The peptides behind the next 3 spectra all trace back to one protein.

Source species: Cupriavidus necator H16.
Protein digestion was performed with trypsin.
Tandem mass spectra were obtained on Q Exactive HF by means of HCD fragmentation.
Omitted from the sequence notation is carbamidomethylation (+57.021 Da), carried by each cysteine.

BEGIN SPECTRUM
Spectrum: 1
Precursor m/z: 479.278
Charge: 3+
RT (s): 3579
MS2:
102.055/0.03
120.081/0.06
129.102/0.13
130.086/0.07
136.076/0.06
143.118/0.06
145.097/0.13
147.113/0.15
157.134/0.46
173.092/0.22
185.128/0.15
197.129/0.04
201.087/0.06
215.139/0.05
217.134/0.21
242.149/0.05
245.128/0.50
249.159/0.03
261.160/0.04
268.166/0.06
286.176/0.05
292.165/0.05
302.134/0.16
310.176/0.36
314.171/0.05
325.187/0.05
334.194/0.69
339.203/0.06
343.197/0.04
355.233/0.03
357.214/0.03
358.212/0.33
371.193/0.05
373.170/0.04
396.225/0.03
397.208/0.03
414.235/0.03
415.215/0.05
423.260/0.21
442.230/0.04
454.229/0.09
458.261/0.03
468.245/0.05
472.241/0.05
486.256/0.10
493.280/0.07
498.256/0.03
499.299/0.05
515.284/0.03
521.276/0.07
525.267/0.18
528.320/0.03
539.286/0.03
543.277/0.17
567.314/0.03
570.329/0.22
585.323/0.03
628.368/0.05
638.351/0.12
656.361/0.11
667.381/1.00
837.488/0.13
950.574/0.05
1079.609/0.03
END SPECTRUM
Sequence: AITAELGIPFIYK (near certain)
Ion assignments: {"102.055": "E immonium", "120.081": "F immonium", "129.102": "y1-H2O", "130.086": "y1-NH3", "136.076": "Y immonium", "145.097": "internal TA-CO", "147.113": "y1", "157.134": "a2", "173.092": "internal TA", "185.128": "b2", "197.129": "internal IT-H2O", "201.087": "internal AE", "215.139": "internal IT", "217.134": "internal PF-CO", "245.128": "internal PF", "261.160": "internal FI", "268.166": "b3-H2O", "286.176": "b3", "292.165": "y2-H2O", "302.134": "internal TAE", "310.176": "y2", "314.171": "internal AEL", "334.194": "y5^2", "339.203": "b4-H2O", "357.214": "b4", "358.212": "internal IPF", "371.193": "internal AELG", "423.260": "y3", "458.261": "a5", "468.245": "b5-H2O", "486.256": "b5", "521.276": "internal PFIY", "567.314": "y10-NH3^2", "570.329": "y4", "628.368": "a7", "638.351": "b7-H2O", "656.361": "b7", "667.381": "y5", "837.488": "y7", "950.574": "y8", "1079.609": "y9"}

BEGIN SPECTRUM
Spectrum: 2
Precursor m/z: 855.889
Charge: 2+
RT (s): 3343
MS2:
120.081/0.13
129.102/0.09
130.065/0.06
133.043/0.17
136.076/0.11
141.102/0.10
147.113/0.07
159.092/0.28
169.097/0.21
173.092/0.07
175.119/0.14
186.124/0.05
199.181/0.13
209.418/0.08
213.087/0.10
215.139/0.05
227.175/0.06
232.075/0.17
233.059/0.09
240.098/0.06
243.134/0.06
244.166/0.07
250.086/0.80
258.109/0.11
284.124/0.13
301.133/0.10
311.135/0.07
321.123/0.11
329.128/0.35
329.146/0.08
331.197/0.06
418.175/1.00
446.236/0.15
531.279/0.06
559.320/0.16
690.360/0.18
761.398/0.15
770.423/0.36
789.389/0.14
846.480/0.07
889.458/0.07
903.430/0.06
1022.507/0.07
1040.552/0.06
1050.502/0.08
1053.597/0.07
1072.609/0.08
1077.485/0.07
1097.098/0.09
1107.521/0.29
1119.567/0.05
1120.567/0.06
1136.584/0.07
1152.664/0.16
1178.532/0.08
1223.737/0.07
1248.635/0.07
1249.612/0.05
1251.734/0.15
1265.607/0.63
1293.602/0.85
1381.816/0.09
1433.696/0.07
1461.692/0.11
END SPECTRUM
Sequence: RAGFLEDNFGWPACA (near certain)
Ion assignments: {"120.081": "F immonium", "133.043": "C(cam) immonium", "159.092": "W immonium", "232.075": "y2-H2O", "250.086": "y2", "321.123": "y3", "329.128": "internal PAC", "418.175": "y4", "761.398": "a7", "789.389": "b7", "903.430": "b8", "1022.507": "a9", "1050.502": "b9", "1107.521": "b10", "1265.607": "a11", "1293.602": "b11", "1433.696": "a13", "1461.692": "b13"}

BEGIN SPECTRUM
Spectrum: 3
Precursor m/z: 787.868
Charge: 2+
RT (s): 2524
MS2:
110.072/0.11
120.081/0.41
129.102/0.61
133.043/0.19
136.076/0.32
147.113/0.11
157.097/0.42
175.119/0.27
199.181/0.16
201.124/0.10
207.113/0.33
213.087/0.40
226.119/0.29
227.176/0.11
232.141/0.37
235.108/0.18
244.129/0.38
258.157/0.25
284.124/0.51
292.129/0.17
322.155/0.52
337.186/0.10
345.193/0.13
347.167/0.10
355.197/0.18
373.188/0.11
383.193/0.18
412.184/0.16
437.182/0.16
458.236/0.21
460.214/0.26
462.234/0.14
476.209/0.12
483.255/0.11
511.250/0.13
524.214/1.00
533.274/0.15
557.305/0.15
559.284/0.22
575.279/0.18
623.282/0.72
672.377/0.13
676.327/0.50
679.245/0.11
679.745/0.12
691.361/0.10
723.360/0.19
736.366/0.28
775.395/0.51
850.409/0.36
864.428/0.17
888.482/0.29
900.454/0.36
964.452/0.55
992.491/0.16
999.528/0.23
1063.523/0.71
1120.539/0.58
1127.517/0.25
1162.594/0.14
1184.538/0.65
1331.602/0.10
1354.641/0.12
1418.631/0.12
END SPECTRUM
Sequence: GVSFGYNNLVSDM[Oxidation]R (near certain)
Ion assignments: {"120.081": "F immonium", "129.102": "a2", "136.076": "Y immonium", "157.097": "b2", "175.119": "y1", "207.113": "internal SF-CO", "226.119": "b3-H2O", "235.108": "internal SF", "244.129": "b3", "258.157": "y2-CH4SO", "292.129": "internal SFG", "322.155": "y2", "373.188": "b4-H2O", "437.182": "y3", "460.214": "y4-CH4SO", "524.214": "y4", "559.284": "y5-CH4SO", "623.282": "y5", "736.366": "y6", "850.409": "y7", "900.454": "y8-CH4SO", "964.452": "y8", "1063.523": "y9-CH4SO", "1120.539": "b11-H2O", "1127.517": "y9", "1184.538": "y10", "1331.602": "y11", "1354.641": "y12-CH4SO", "1418.631": "y12"}

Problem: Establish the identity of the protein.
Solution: 2-dehydro-3-deoxyphosphooctonate aldolase (kdsA, Q0KCE4).

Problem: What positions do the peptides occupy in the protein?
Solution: AITAELGIPFIYK (38-50), GVSFGYNNLVSDMR (170-183), RAGFLEDNFGWPACA (275-289).

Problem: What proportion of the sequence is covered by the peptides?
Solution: 15%, that is 42 of 289 residues.